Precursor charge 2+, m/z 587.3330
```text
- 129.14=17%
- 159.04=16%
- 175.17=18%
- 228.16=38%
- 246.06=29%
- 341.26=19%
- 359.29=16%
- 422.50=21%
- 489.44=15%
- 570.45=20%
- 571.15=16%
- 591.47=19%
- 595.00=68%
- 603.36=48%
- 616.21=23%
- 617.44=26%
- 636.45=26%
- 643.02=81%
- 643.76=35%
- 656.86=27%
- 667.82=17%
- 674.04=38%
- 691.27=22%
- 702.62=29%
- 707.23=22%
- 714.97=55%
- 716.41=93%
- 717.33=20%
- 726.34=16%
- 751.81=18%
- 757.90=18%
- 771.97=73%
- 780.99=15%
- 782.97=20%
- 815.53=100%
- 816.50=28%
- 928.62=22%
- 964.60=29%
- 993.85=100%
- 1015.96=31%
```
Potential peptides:
#1 TGSIVINQSVR, very high
Theoretical neutral mass: 1172.6513 Da
From protein: Flagellar P-ring protein (flgI, P57426)
Position in protein: 265-275
Neutral mass: 1172.651 Da
Residues the ladder does not order: T1-G2, Q8-V10
Marked peaks:
159.04	b2
175.17	y1
228.16	b3-H2O
246.06	b3
341.26	b4-H2O
359.29	b4
489.44	y4
603.36	y5
716.41	y6
717.33	y6 13C
815.53	y7
816.50	y7 13C
928.62	y8

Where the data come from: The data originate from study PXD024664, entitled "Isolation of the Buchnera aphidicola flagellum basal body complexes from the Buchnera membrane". The sample derives from Buchnera aphidicola str. APS (Acyrthosiphon pisum). Sample conditions: strain: APS (symbiont of Acyrthosiphon pisum); material: Buchnera cells isolated from pea aphids; host: Acyrthosiphon pisum line LSR1, 4th instar. The peptides result from digestion with trypsin. Mass spectrometer used: Orbitrap Fusion. The fragment scans are low resolution (about ±0.5 m/z).